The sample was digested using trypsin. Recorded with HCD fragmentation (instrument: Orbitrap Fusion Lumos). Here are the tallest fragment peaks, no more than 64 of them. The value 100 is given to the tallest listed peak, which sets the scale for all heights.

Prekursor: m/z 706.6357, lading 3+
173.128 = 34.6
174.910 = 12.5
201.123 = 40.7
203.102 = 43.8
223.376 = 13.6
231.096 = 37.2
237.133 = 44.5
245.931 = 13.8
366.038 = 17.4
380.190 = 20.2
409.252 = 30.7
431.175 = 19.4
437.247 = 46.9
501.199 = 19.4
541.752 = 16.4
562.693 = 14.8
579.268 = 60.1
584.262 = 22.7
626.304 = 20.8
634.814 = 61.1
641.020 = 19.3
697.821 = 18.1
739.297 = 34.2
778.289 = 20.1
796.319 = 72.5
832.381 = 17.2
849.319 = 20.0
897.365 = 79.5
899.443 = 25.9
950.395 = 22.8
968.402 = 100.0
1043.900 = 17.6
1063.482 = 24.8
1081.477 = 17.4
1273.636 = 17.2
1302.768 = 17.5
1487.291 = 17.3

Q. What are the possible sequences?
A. TEEAMDTASTIATGC[+57.0215]PFC[+57.0215]R, confident

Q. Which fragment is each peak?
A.
203.102 a2
231.096 b2
431.175 b4
579.268 y4
739.297 y5
778.289 b7
796.319 y6
849.319 b8
897.365 y7
950.395 y8-H2O
968.402 y8
1063.482 y9-H2O
1081.477 y9

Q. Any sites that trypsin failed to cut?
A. No site was missed.

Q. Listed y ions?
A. y4, y5, y6, y7, y8 and y9.

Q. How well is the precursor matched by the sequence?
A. Error -0.5 ppm vs. calculated m/z 706.6361.

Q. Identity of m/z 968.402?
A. The peak at m/z 968.402 is the ion y8, which here means the last 8 residues (ATGCPFCR), charge 1+.